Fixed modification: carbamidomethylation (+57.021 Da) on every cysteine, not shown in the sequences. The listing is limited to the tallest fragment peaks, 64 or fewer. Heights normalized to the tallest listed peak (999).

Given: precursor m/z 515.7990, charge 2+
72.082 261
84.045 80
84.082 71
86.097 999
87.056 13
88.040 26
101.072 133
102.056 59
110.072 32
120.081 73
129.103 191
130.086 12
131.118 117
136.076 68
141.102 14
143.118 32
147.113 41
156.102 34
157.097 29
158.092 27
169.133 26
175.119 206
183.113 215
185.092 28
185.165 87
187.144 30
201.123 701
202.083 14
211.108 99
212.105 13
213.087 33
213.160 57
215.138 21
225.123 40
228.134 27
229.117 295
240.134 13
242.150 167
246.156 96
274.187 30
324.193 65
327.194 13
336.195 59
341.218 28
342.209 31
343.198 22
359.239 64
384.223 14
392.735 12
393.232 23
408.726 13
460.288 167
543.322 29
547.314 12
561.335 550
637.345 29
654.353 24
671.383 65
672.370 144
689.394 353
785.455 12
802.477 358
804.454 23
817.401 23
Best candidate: EVLQTTLAR
Confidence: 99%
Close rivals: -
PTMs: none
Molecular formula: C44H79N13O15
Calculated monoisotopic mass: 1029.5819 Da
Error: +1.5 ppm
Share of listed intensity explained: 79%
Cleavages seen: 7 of 8
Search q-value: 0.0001
From protein: JmjC domain protein (MXAN_4409, Q1D443)
Taxon: Myxococcus xanthus
Ion assignments: 86.097 imm L/I; 201.123 a2; 561.335 y5; 802.477 y7; 689.394 y6; 229.117 b2; 72.082 imm V; 175.119 y1; 460.288 y4; 242.150 internal-LQ; 672.370 y6-NH3; 101.072 imm Q; 211.108 b2-H2O; 246.156 y2; 185.165 internal-VL-CO; 84.045 imm E-H2O; 324.193 b3-H2O; 671.383 y6-H2O; 359.239 y3; 336.195 y6-H2O++; 102.056 a1; 213.160 internal-VL; 187.144 internal-TL-CO; 543.322 y5-H2O; 341.218 internal-VLQ; 158.092 y1-NH3; 393.232 y7-NH3++; 343.198 internal-LQT; 215.138 internal-TL; 392.735 y7-H2O++

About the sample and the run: The origin of the sample is Myxococcus xanthus DK 1622. The sample: strain: DK1622 derivative. Enzyme: trypsin. Mass spectrometer: Q Exactive.